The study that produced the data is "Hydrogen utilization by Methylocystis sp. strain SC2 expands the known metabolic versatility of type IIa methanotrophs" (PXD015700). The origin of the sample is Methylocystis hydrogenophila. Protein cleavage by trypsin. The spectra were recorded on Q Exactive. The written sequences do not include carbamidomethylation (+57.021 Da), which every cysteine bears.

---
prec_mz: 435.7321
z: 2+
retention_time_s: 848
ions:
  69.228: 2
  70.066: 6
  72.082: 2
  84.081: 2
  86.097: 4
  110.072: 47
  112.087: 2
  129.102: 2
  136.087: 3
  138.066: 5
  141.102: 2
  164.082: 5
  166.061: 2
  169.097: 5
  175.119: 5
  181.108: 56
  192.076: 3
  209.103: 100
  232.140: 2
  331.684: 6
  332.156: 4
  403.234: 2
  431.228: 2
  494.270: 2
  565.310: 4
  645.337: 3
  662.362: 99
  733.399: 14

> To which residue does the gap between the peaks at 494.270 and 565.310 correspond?
gap=71.040; residue=alanine (A); residue mass=71.037

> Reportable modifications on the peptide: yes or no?
No, nothing to report.

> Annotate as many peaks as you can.
y1+ +R (175.119) | y2+ +G (232.140) | y4+ +YV (494.270) | y5+ +A (565.310) | y6+ +P (662.362) | y6++ (331.684) | y7+ +A (733.399) | b2+ +HA (209.103) | y6-NH3+ (645.337) | a2+ (181.108) | internal AP-CO (141.102) | internal AP (169.097) | internal PAYV (431.228) | Imm-P (70.066) | Imm-V (72.082) | Imm-H (110.072) | Imm-R-NH3 (112.087)

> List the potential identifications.
- HAPAYVGR, probability 99%

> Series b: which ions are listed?
b2.

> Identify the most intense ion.
m/z 209.103 represents b2+, namely the first 2 residues (HA), charge 1+.

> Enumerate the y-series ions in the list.
y1, y2, y4, y5, y6 and y7.

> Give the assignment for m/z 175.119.
m/z 175.119 is due to y1+, that is, the last residue (R), charge 1+.